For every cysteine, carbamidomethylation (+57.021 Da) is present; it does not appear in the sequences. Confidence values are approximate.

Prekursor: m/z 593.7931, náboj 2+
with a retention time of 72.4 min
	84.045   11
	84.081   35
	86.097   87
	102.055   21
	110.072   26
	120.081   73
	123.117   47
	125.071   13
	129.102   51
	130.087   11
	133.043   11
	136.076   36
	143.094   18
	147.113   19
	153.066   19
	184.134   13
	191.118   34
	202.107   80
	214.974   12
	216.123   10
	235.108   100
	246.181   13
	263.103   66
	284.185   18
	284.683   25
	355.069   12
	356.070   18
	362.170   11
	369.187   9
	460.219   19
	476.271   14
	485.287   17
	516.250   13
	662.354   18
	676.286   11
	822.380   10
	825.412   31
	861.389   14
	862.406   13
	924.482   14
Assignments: y1 +K (147.11) | y2 +V (246.18) | y4 +TE (476.27) | y5 +W (662.35) | y6 +Y (825.41) | y7 +V (924.48) | b2 +DF (263.10) | b3 +V (362.17) | y1-H2O (129.10) | y1-NH3 (130.09) | a2 (235.11) | imm(E-H2O) (84.05) | imm(K-NH3) (84.08) | imm(E) (102.06) | imm(F) (120.08) | imm(Y) (136.08)
Interpretation: DFVYWTEVK (99%)
Modified residues: none
Intensity explained: 49%
Bond coverage: 6 of 8
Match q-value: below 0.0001
Protein's organism: Ectocarpus siliculosus
Stretches of unproven order: D1-F2, T6-E7

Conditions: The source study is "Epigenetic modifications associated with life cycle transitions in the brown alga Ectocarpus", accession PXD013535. The sample originates from Ectocarpus siliculosus. Experimental condition: strain: Ec32; material: histones from isolated nuclei; extract: acid-extracted histones, SDS-PAGE gel band, protease digest. Digested with trypsin. The peptide ions were fragmented by HCD; the mass spectrometer was Q Exactive HF-X.